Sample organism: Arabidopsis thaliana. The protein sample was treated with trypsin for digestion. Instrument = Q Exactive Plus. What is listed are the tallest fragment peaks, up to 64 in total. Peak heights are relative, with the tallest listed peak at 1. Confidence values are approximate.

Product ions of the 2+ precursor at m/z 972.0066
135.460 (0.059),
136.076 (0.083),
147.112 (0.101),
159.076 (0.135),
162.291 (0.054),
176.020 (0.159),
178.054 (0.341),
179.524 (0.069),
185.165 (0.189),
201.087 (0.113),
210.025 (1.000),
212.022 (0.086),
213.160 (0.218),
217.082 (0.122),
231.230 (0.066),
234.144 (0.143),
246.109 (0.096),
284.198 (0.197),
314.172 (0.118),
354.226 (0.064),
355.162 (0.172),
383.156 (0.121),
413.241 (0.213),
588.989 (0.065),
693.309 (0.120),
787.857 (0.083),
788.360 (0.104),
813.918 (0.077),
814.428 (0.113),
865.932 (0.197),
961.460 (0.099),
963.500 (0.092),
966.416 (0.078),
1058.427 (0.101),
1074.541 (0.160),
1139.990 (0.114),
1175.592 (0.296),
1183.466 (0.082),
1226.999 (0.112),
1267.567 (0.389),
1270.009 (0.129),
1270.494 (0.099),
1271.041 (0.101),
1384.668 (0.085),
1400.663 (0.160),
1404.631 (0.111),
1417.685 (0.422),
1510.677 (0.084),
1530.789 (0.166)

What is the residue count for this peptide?
It has 17 residues.

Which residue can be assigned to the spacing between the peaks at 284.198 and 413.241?
The separation is 129.043, consistent with glutamate (E) at residue mass 129.043.

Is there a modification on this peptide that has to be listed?
No, none.

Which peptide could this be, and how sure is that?
LVAELNQTLNNAEEEKK
Confidence: 99%

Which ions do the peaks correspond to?
147.112: y_1, 185.165: a_2, 213.160: b_2, 284.198: b_3, 314.172: internal AEL, 413.241: b_4, 865.932: y_15(2+), 961.460: y_8, 963.500: precursor-NH3(2+), 1074.541: y_9, 1175.592: y_10, 1400.663: y_12-NH3, 1417.685: y_12, 1530.789: y_13